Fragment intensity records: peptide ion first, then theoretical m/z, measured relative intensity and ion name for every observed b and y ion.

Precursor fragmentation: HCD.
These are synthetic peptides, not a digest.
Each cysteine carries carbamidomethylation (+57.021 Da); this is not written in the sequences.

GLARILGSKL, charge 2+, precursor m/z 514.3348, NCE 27
- 132.102; 8 y1
- 171.113; 10 b2
- 242.150; 2 b3
- 260.197; 20 y2
- 347.229; 5 y3
- 398.251; 9 b4
- 404.250; 16 y4
- 429.282; 4 y8^2
- 448.787; 23 b9^2
- 485.824; 3 y9^2
- 511.335; 13 b5
- 517.334; 6 y5
- 624.419; 58 b6
- 630.419; 2 y6
- 681.441; 37 b7
- 768.473; 100 b8
- 786.520; 5 y7
- 857.557; 8 y8
- 896.568; 14 b9

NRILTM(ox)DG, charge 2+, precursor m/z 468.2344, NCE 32
- 191.066; 53 y2
- 271.151; 44 b2
- 338.102; 20 y3
- 384.235; 35 b3
- 439.149; 19 y4
- 497.319; 100 b4
- 598.367; 71 b5
- 745.403; 36 b6

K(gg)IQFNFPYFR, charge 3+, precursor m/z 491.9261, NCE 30
- 175.119; 7 y1
- 242.648; 2 b3^2
- 291.655; 21 y4^2
- 322.187; 6 y2
- 356.229; 9 b2
- 365.190; 2 y5^2
- 373.203; 2 b5^2
- 446.737; 3 b6^2
- 484.288; 12 b3
- 485.251; 25 y3
- 582.303; 100 y4
- 631.356; 11 b4
- 729.372; 12 y5
- 745.399; 21 b5
- 843.415; 3 y6
- 892.468; 5 b6

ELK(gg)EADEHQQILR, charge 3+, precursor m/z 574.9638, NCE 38
- 175.119; 43 y1
- 243.140; 2 b3^2
- 288.203; 22 y2
- 397.735; 42 y6^2
- 401.287; 27 y3
- 462.257; 19 y7^2
- 485.272; 10 b3
- 519.770; 15 y8^2
- 529.346; 61 y4
- 555.289; 39 y9^2
- 619.810; 42 y10^2
- 657.404; 100 y5
- 740.879; 8 y11^2
- 794.463; 33 y6
- 923.506; 16 y7
- 1038.533; 17 y8
- 1109.570; 22 y9
- 1238.612; 10 y10

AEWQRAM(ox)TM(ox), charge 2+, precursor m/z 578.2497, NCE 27
- 166.053; 46 y1
- 201.087; 48 b2
- 267.101; 72 y2
- 387.166; 12 b3
- 414.136; 11 y3
- 445.203; 4 b7^2
- 478.210; 100 y7^2
- 485.173; 9 y4
- 495.727; 5 b8^2
- 515.225; 4 b4
- 542.731; 5 y8^2
- 641.275; 46 y5
- 671.326; 23 b5
- 742.363; 17 b6
- 769.333; 55 y6
- 889.398; 46 b7
- 955.412; 63 y7
- 990.446; 18 b8
- 1084.455; 1 y8

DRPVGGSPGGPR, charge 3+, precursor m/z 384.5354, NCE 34
- 175.119; 11 y1
- 242.137; 48 y5^2
- 263.143; 2 b5^2
- 272.135; 17 b2
- 272.172; 5 y2
- 291.653; 2 b6^2
- 329.193; 15 y3
- 369.188; 12 b3
- 386.215; 100 y4
- 468.257; 10 b4
- 483.267; 53 y5
- 525.278; 14 b5
- 570.299; 2 y6
- 582.299; 30 b6
- 669.331; 12 b7
- 684.342; 2 y8

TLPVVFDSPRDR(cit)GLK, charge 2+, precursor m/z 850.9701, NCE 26
- 147.113; 2 y1
- 215.139; 4 b2
- 312.192; 2 b3
- 317.218; 9 y3
- 411.260; 3 b4
- 474.303; 5 y4
- 510.329; 5 b5
- 596.309; 2 y10^2
- 645.844; 4 y11^2
- 657.397; 1 b6
- 743.904; 100 y13^2
- 772.424; 4 b7
- 800.446; 1 y14^2
- 929.516; 9 y8
- 1044.543; 4 y9
- 1191.612; 9 y10
- 1227.637; 5 b11
- 1290.680; 4 y11
- 1389.749; 1 y12
- 1486.801; 3 y13
- 1554.828; 1 b14

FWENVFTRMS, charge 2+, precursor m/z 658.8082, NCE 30
- 106.050; 1 y1
- 237.090; 3 y2
- 334.155; 58 b2
- 393.191; 9 y3
- 463.198; 11 b3
- 494.239; 19 y4
- 540.767; 5 b8^2
- 577.241; 7 b4
- 585.274; 2 y9^2
- 641.308; 78 y5
- 676.309; 7 b5
- 740.376; 20 y6
- 854.419; 51 y7
- 983.461; 100 y8
- 1080.526; 2 b8
- 1169.541; 6 y9

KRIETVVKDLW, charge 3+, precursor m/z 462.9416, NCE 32
- 205.097; 98 y1
- 264.169; 8 b4^2
- 285.203; 5 b2
- 314.692; 21 b5^2
- 318.181; 15 y2
- 330.689; 4 y5^2
- 364.227; 12 b6^2
- 413.761; 4 b7^2
- 477.808; 12 b8^2
- 535.322; 81 b9^2
- 561.303; 73 y4
- 591.864; 41 b10^2
- 628.378; 34 b5
- 629.861; 6 y10^2
- 660.372; 100 y5
- 727.446; 48 b6
- 759.440; 14 y6
- 826.515; 66 b7
- 860.488; 5 y7
- 954.609; 7 b8
- 1069.636; 8 b9

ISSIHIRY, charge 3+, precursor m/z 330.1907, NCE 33
- 182.081; 2 y1
- 201.123; 3 b2
- 294.666; 70 y4^2
- 338.182; 23 y2
- 351.208; 5 y5^2
- 394.724; 5 y6^2
- 438.240; 5 y7^2
- 451.266; 57 y3
- 588.325; 100 y4
- 701.409; 22 y5
- 788.441; 6 y6